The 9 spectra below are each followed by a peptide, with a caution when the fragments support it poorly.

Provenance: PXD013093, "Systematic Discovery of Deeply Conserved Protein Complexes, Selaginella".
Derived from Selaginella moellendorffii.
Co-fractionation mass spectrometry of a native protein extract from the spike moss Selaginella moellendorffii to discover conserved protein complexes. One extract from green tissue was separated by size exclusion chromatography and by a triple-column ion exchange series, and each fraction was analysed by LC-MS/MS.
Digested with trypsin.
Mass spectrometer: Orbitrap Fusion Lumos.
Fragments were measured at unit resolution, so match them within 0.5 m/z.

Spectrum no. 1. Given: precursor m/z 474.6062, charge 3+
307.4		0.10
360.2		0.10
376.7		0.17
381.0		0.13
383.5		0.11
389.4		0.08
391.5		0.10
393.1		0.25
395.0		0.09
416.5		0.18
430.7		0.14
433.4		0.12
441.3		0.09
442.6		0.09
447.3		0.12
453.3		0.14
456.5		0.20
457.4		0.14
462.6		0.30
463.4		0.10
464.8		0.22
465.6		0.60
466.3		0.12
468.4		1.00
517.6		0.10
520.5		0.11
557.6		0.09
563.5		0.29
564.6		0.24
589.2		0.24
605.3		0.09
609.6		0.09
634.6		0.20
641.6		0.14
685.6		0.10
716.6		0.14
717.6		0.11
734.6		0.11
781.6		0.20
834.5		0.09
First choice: not identified

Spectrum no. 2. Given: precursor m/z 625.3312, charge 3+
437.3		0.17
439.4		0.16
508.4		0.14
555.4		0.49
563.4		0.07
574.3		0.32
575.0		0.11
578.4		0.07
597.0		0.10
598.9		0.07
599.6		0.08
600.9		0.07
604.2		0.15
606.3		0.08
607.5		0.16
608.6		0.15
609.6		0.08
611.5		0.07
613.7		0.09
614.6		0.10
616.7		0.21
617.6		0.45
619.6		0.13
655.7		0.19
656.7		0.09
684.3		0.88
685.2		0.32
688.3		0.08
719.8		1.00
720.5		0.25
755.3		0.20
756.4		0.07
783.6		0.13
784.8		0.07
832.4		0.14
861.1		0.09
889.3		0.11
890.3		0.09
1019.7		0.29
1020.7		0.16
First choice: none found

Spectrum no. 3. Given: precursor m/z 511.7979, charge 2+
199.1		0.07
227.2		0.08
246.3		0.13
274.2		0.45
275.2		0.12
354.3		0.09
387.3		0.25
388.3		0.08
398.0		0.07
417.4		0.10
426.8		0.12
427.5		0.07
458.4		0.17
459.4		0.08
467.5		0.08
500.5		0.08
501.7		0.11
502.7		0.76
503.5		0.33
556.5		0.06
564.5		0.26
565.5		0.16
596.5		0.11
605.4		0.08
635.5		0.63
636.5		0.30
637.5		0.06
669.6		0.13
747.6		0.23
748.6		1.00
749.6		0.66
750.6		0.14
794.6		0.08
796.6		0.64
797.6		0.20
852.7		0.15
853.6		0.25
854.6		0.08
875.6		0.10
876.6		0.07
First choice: unidentified

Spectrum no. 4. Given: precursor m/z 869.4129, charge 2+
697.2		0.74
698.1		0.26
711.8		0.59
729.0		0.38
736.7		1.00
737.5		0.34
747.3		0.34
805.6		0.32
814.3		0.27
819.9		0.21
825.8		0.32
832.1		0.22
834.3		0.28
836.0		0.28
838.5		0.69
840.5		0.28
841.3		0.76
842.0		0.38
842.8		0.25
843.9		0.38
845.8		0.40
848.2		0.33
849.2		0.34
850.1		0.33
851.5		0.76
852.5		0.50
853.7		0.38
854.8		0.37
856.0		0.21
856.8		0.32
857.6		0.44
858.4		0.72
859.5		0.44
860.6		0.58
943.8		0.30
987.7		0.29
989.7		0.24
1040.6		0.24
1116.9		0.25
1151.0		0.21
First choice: unidentified

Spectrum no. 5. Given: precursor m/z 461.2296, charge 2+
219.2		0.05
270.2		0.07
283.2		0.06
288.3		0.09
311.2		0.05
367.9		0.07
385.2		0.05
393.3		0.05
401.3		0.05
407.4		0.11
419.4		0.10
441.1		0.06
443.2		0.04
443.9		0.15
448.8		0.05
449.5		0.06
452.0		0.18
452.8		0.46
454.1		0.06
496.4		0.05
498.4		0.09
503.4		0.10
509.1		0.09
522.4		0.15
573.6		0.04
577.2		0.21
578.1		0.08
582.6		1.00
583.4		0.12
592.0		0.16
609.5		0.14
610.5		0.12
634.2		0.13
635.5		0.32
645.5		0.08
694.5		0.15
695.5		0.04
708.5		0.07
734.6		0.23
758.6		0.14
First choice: unidentified

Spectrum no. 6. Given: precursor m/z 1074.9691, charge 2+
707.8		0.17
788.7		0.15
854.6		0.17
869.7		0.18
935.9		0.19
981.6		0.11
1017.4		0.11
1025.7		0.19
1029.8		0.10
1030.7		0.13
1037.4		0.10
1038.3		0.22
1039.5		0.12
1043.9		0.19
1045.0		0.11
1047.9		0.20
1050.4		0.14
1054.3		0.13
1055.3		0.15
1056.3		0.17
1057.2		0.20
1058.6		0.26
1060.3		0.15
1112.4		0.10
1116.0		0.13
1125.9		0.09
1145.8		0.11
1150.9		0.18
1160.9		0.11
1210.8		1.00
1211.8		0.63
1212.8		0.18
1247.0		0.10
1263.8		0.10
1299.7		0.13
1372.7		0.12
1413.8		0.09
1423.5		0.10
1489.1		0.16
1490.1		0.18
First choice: no confident match

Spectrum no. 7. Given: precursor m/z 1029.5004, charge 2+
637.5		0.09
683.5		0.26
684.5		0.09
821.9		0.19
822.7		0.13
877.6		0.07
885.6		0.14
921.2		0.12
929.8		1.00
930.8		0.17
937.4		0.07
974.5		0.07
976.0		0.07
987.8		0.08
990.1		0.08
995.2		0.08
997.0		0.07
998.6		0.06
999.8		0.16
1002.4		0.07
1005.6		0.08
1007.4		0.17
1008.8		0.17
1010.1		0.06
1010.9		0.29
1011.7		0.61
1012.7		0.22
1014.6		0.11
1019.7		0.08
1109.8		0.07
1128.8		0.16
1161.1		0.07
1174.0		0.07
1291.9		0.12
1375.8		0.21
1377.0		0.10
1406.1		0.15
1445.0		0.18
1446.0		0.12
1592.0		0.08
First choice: no confident match

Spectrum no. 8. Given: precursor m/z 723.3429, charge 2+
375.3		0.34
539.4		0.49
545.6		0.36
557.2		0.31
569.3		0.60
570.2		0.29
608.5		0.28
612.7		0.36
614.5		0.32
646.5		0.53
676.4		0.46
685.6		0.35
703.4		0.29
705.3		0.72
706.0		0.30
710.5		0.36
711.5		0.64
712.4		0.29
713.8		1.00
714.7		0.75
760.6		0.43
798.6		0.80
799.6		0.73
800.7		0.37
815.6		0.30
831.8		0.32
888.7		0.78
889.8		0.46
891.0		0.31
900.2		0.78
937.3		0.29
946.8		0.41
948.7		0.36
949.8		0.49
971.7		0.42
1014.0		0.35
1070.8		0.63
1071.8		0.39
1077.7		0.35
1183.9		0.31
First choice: none found

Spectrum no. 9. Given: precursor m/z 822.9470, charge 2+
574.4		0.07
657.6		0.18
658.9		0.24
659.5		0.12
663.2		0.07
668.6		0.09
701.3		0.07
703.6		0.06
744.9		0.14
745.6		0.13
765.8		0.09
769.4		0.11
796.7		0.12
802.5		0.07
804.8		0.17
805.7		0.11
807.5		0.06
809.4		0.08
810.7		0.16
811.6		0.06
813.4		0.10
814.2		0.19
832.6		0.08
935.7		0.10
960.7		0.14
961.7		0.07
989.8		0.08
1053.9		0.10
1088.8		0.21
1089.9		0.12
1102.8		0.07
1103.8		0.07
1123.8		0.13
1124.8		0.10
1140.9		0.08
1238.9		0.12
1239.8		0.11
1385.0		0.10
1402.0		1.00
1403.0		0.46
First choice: DFLESGTVKPVIDPK
ID confidence: 55%
Also possible: nothing close
Labelled peaks:
574.4 → b5-H2O
668.6 → y6
765.8 → y14 2+
796.7 → y7
814.2 → p-H2O 2+
832.6 → b8-NH3
960.7 → b9-NH3
961.7 → b9-NH3 iso1
1053.9 → y10
1123.8 → y11-NH3
1124.8 → y11-NH3 iso1
1140.9 → y11
1385.0 → b13-NH3
1402.0 → b13
1403.0 → b13 iso1